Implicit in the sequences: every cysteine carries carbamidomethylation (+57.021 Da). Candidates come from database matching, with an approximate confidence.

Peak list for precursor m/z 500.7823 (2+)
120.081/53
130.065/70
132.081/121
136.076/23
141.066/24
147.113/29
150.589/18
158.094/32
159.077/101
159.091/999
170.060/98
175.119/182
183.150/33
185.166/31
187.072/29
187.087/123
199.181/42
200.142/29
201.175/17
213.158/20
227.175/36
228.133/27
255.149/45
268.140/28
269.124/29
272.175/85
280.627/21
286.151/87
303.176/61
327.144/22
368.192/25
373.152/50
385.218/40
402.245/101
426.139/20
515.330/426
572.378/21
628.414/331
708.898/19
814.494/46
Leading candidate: DAWIIVQR
P(correct): 0.99
Mods: none
Chemical formula: C46H73N13O12
Theoretical neutral mass: 999.5502 Da
Precursor mass error: -0.1 ppm
Bonds covered: 6 of 7
Source protein: hydrogenase (acceptor) (hybC, B4F2X0)
Residues: 52-59
Protein's organism: Proteus mirabilis
Observed mass: 999.550 Da
Residues the ladder does not order: D1-A2
Peak identities:
120.081/53 = ?
130.065/70 = ?
132.081/121 = ?
136.076/23 = ?
141.066/24 = ?
147.113/29 = ?
150.589/18 = ?
158.094/32 = y1-NH3
159.077/101 = a2
159.091/999 = imm(W)
170.060/98 = ?
175.119/182 = y1
183.150/33 = ?
185.166/31 = internal-IV-CO
187.072/29 = b2
187.087/123 = ?
199.181/42 = internal-II-CO
200.142/29 = ?
201.175/17 = ?
213.158/20 = internal-IV
227.175/36 = internal-II
228.133/27 = internal-VQ
255.149/45 = ?
268.140/28 = ?
269.124/29 = ?
272.175/85 = ?
280.627/21 = ?
286.151/87 = y2-NH3
303.176/61 = y2
327.144/22 = ?
368.192/25 = ?
373.152/50 = b3
385.218/40 = y3-NH3
402.245/101 = y3
426.139/20 = ?
515.330/426 = y4
572.378/21 = ?
628.414/331 = y5
708.898/19 = ?
814.494/46 = y6

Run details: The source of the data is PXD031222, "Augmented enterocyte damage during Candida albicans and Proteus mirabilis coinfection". The study covers Candida albicans and Proteus mirabilis HI4320. Sample details: strain: HI4320; medium: KBM cell culture medium; treatment: none (unconditioned medium); time: 5 h. Digestion of the proteins employed trypsin. Run on Q Exactive HF.